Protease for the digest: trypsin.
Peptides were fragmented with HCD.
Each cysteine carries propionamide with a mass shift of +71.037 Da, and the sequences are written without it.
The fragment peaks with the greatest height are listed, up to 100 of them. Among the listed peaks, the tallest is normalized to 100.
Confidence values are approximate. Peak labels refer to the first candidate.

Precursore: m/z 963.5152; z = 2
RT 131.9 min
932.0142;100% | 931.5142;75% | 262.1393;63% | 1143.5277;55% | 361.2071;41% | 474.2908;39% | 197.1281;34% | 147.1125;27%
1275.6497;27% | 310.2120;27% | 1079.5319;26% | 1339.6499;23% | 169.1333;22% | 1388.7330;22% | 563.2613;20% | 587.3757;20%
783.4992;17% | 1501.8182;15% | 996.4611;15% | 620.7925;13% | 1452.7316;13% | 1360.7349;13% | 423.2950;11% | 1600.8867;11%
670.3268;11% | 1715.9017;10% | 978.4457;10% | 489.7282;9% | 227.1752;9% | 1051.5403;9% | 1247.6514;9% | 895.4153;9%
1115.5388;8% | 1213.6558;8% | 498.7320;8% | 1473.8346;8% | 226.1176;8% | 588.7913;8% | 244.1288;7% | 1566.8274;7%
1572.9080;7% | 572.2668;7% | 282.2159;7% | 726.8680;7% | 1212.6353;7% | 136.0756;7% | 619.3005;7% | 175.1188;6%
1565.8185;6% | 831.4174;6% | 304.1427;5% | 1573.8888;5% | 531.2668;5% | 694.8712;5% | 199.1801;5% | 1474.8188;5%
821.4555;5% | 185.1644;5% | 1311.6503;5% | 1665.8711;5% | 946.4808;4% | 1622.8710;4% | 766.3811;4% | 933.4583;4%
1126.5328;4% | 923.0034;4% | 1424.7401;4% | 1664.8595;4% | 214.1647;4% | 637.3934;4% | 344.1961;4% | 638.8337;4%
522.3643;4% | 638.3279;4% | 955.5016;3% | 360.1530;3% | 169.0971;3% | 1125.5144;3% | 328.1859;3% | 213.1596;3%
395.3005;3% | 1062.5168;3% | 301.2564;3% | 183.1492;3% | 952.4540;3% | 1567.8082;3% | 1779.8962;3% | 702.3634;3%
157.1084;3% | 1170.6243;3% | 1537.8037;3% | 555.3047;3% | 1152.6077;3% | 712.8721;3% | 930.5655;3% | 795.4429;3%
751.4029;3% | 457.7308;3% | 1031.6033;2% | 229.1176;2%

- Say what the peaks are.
  y1 147.1125, y2 262.1393, y3 361.2071, y4 474.2908, y5 587.3757, y7 783.4992, y8 930.5655, y9 1031.6033, y14 1622.8710, b2 304.1427, b5 619.3005, b7 895.4153, b8 996.4611, b8++ 498.7320, b9 1143.5277, b9++ 572.2668, b10++ 620.7925, b11 1339.6499, b11++ 670.3268, b12 1452.7316, b12++ 726.8680, b13 1565.8185, b15 1779.8962, y2-H2O 244.1288, b5-CH4SO 555.3047, b7-CH4SO 831.4174, b8-H2O 978.4457, b8-H2O++ 489.7282, b9-CH4SO 1079.5319, b9-H2O 1125.5144, b9-H2O++ 563.2613, b11-CH4SO 1275.6497, b12-CH4SO 1388.7330, b13-CH4SO 1501.8182, b14-CH4SO 1600.8867, b15-CH4SO 1715.9017, a9 1115.5388, a11 1311.6503, a12 1424.7401, p-CH4SO++ 931.5142, PA internal 169.0971, PV-CO internal 169.1333, VI-CO internal 185.1644, PV internal 197.1281, IL-CO internal 199.1801, VI internal 213.1596, IL internal 227.1752, PVI internal 310.2120, LVD internal 328.1859, FPV internal 344.1961, PVIL internal 423.2950, PVILV internal 522.3643, PVILVD internal 637.3934, p-CH4SO++ iso1 932.0142, b13 iso1 1566.8274

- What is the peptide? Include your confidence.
  RM(ox)PAFFETFPVILVDK, probability 99%